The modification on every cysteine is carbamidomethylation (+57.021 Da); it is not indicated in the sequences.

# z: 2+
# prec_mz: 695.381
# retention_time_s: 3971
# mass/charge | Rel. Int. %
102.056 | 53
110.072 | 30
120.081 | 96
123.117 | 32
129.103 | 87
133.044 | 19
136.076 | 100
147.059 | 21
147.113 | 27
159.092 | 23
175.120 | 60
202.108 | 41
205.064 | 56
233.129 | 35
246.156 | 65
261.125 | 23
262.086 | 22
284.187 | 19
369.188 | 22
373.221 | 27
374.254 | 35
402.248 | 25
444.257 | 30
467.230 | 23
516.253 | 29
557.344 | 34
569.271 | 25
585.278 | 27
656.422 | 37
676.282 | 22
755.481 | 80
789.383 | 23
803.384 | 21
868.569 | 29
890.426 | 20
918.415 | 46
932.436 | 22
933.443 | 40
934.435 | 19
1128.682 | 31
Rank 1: M[Oxidation]GGPYIVVLAPTR - near certain, 99%
PTMs: oxidation on M1
Calculated mass: 1388.7486 Da
Peaks accounted for:
Imm-Y 136.076
y1 175.120
b2 205.064
b3 262.086
y3 373.221
y4 444.257
y5 557.344
y7 755.481
y8 868.569
y10 1128.682

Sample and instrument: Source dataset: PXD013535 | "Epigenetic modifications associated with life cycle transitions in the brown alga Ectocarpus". The sample is from Ectocarpus siliculosus. Experimental condition: strain: Ec32; material: histones from isolated nuclei; extract: acid-extracted histones, SDS-PAGE gel band, protease digest. The protease here was trypsin. Which instrument and fragmentation? Q Exactive HF-X and HCD.